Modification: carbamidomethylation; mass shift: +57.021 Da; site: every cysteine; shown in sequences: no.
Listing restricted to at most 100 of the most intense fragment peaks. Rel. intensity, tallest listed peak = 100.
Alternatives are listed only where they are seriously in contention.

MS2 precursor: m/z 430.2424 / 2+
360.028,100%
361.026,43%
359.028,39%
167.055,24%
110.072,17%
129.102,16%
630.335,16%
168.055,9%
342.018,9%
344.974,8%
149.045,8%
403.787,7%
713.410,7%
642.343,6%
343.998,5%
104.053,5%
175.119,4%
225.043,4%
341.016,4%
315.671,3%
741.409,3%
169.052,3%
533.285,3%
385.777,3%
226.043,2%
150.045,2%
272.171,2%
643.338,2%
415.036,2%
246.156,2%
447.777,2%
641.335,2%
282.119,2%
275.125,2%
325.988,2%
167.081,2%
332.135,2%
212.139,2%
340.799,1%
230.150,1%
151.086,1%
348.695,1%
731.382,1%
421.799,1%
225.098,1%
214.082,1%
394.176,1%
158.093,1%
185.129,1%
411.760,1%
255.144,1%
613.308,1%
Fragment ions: {"158.093": "y1-NH3", "175.119": "y1", "212.139": "b2-H2O", "230.150": "b2", "255.144": "y2-NH3", "272.171": "y2", "315.671": "y6 2+", "533.285": "y5", "613.308": "y6-NH3", "630.335": "y6", "731.382": "y7"}
Candidate: KTPGFGPR 90%
Theoretical neutral mass: 858.4712 Da
Share of listed intensity explained: 9%
Bonds covered: 5 of 7
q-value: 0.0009
Measured neutral mass: 858.470 Da
Stretches of unproven order: G4-G6

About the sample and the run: Proteins were cut into peptides with trypsin. Instrument: Q Exactive HF (fragmentation by HCD).